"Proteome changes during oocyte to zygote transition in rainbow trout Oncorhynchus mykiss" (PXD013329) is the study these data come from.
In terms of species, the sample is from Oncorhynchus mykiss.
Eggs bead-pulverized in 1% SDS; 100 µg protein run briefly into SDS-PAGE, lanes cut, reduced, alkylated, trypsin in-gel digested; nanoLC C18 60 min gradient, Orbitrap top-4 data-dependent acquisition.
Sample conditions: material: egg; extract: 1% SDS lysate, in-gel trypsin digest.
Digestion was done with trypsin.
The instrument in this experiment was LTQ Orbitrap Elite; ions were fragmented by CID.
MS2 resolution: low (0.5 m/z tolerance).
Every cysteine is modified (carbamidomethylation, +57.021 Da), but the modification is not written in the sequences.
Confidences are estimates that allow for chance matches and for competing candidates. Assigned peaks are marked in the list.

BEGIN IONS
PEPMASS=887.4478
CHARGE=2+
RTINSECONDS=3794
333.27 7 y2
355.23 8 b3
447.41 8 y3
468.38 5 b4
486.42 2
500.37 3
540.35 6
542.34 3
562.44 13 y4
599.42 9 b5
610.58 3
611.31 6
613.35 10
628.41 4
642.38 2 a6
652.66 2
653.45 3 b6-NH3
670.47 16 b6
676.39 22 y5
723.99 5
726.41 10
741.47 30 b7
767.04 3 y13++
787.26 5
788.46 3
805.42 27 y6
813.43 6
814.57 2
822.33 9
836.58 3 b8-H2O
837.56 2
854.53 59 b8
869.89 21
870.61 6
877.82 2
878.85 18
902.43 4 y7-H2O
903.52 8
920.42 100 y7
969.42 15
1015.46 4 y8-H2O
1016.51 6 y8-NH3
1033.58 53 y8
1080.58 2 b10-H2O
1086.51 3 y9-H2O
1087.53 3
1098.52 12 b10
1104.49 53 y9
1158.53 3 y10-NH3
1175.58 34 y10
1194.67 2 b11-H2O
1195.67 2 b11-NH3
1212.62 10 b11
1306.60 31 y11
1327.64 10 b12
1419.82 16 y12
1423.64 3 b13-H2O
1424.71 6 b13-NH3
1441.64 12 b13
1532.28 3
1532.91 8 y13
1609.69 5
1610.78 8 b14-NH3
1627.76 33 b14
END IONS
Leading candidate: LQIIMAALDENDNWK, almost certain
Modifications: none; Calculated mass: 1772.8767 Da; Matched intensity: 80%; Bond coverage: 13 of 14; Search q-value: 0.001; Neutral mass: 1772.881 Da; Residues the ladder does not order: L1-Q2